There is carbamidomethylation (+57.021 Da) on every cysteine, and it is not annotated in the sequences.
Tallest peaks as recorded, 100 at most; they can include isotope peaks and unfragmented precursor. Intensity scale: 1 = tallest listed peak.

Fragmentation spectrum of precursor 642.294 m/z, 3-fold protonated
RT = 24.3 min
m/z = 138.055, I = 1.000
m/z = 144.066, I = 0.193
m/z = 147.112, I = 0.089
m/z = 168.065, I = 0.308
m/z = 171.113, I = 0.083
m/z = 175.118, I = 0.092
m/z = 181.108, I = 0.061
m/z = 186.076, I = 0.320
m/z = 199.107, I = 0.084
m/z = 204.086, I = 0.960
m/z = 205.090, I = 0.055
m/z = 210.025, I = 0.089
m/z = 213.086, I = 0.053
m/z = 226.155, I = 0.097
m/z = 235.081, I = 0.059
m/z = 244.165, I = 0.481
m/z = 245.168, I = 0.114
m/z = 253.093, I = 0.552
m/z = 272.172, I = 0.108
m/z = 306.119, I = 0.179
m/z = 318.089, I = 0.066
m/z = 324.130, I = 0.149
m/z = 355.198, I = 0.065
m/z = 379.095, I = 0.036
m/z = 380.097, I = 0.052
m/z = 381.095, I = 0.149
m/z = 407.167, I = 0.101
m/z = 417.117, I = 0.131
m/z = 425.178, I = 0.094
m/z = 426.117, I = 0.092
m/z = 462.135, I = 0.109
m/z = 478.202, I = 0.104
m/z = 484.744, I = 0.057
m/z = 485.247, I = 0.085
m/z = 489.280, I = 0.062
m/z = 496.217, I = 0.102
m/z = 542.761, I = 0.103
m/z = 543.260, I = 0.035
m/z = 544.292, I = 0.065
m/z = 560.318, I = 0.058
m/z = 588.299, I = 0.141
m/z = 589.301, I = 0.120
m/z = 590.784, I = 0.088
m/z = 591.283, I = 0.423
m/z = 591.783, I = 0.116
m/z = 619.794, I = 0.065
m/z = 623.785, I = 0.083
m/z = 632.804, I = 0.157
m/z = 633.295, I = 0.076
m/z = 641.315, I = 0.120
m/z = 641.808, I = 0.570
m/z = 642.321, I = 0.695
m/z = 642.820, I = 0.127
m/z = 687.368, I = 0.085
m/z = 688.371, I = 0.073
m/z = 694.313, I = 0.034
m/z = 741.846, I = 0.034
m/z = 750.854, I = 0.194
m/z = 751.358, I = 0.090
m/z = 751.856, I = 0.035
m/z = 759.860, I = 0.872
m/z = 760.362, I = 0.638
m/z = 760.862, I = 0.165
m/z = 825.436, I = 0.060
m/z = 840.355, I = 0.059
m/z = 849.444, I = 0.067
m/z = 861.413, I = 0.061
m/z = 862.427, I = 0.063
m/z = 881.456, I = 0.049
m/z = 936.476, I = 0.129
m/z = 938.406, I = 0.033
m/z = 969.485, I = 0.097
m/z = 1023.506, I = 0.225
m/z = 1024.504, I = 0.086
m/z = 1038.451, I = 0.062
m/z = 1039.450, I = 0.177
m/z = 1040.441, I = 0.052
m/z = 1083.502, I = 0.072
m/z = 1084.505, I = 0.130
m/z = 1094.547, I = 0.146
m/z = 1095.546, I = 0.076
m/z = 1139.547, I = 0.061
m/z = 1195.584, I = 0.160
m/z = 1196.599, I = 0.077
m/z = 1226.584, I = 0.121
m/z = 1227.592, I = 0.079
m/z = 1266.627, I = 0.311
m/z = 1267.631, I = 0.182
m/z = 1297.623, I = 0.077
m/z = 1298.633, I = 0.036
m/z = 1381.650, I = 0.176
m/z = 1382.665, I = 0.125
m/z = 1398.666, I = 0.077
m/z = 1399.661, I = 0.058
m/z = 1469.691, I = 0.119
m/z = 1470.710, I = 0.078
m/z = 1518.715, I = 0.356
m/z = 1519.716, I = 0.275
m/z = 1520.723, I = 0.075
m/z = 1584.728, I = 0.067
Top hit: HDATASSSTTAAATAR and O-linked sugar of composition HexNAc2 (+406.159 Da), position not fixed by the fragments (0.90)
Peak assignments: 138.06 (oxonium HexNAc fragment) | 144.07 (oxonium HexNAc fragment) | 168.07 (oxonium HexNAc-2H2O) | 175.12 (y1) | 186.08 (oxonium HexNAc-H2O) | 204.09 (oxonium HexNAc) | 205.09 (oxonium HexNAc iso1) | 235.08 (b2-H2O) | 253.09 (b2) | 306.12 (b3-H2O) | 324.13 (b3) | 407.17 (b4-H2O) | 425.18 (b4) | 478.20 (b5-H2O) | 489.28 (y5) | 496.22 (b5) | 560.32 (y6) | 759.86 (Y0 2+) | 760.36 (Y0 2+ iso1) | 760.86 (Y0 2+ iso2) | 840.36 (b9-H2O) | 849.44 (y9) | 936.48 (y10) | 1023.51 (y11) | 1024.50 (y11 iso1) | 1094.55 (y12) | 1095.55 (y12 iso1) | 1195.58 (y13) | 1266.63 (y14) | 1267.63 (y14 iso1) | 1381.65 (y15) | 1382.67 (y15 iso1) | 1518.72 (Y0) | 1519.72 (Y0 iso1) | 1520.72 (Y0 iso2)

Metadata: The biological source of the sample is Mus musculus. Sample details: genotype: wild type. Proteins were proteolysed with trypsin. Instrument: Q Exactive Plus (fragmentation by HCD).